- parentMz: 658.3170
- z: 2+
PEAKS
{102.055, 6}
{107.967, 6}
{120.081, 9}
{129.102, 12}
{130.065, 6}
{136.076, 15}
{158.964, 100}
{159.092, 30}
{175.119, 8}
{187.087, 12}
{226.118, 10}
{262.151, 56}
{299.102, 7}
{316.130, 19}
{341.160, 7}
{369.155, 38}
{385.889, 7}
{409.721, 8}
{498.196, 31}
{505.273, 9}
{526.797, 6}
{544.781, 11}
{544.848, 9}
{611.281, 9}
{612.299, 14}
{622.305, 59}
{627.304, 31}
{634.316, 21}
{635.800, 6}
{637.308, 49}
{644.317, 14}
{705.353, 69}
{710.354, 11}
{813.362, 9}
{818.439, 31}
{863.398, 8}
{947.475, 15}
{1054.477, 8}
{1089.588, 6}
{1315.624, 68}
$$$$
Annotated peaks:
y1+ 175.12
y2+ 262.15
y4+ 505.27
y5+ 634.32
y6+ 705.35
y7+ 818.44
y7++ 409.72
y8+ 947.48
b3+ 369.16
b4+ 498.20
b5+ 611.28
b9+ 1054.48
a3+ 341.16
precursor+ 1315.62
imm. E 102.06
imm. W 159.09
Interpretation: [Gln->pyro-Glu]-QAWEIAEKDSR (prob. 0.99)
PTMs: cyclisation to pyroglutamate on the N-terminus
Precursor error: -0.7 ppm
Matched intensity: 49%
Bond coverage: 7 of 10
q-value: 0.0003
Protein: Blue (type 1) copper domain-containing protein (NVIE_024190, A0A060HJE2)
Residues: 80-90
Neutral mass: 1314.619 Da

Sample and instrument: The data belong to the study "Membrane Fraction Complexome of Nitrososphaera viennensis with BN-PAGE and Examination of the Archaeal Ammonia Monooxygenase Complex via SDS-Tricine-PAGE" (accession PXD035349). The sample was prepared from Nitrososphaera viennensis EN76. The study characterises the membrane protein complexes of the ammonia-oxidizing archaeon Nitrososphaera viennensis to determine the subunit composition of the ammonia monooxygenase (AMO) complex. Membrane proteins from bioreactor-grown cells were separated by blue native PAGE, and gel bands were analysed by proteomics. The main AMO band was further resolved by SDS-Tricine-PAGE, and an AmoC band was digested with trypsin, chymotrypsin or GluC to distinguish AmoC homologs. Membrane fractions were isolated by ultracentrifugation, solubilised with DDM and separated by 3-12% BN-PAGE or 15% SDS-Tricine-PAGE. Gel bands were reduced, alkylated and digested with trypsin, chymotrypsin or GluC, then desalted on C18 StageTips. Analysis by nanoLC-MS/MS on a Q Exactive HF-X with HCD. The sample: strain: EN76; material: membrane fraction; medium: freshwater medium with ammonium chloride and pyruvate; setting: continuous bioreactor culture; extract: n-dodecyl-beta-D-maltoside solubilised membrane proteins, gel bands. Digest: trypsin. Processing: isotope clusters collapsed and converted to charge 1; other peaks left as measured.